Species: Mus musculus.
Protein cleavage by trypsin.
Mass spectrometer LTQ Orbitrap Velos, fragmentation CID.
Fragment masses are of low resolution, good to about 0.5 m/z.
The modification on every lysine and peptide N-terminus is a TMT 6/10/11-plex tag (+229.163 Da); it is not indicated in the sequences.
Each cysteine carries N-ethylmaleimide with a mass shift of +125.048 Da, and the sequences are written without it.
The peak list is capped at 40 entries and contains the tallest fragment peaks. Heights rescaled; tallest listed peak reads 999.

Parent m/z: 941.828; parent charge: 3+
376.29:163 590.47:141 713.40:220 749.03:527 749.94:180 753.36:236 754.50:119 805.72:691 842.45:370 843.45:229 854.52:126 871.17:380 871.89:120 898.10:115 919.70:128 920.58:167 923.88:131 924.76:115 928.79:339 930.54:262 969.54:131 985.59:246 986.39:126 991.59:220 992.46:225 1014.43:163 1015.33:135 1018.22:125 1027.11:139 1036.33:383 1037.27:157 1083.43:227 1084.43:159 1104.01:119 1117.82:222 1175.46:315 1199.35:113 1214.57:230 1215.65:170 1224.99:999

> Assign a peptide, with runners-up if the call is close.
  QFHSIPATWQALMDNTYDVK (prob. 0.99)

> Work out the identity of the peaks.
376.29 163 y_1+
590.47 141 y_3+
713.40 220 b_10++
749.03 527 b_11++
749.94 180 ?
753.36 236 y_4+
754.50 119 y_4+ isotope
805.72 691 b_12++
842.45 370 b_5+
843.45 229 b_5+ isotope
854.52 126 y_5+
871.17 380 b_13++
871.89 120 ?
898.10 115 ?
919.70 128 ?
920.58 167 ?
923.88 131 ?
924.76 115 ?
928.79 339 b_14++
930.54 262 ?
969.54 131 ?
985.59 246 b_15++
986.39 126 ?
991.59 220 y_15++
992.46 225 b_7-H2O+
1014.43 163 ?
1015.33 135 ?
1018.22 125 ?
1027.11 139 b_16-H2O++
1036.33 383 b_16++
1037.27 157 ?
1083.43 227 y_7+
1084.43 159 y_7+ isotope
1104.01 119 ?
1117.82 222 b_17++
1175.46 315 b_18++
1199.35 113 ?
1214.57 230 y_8+
1215.65 170 y_8+ isotope
1224.99 999 b_19++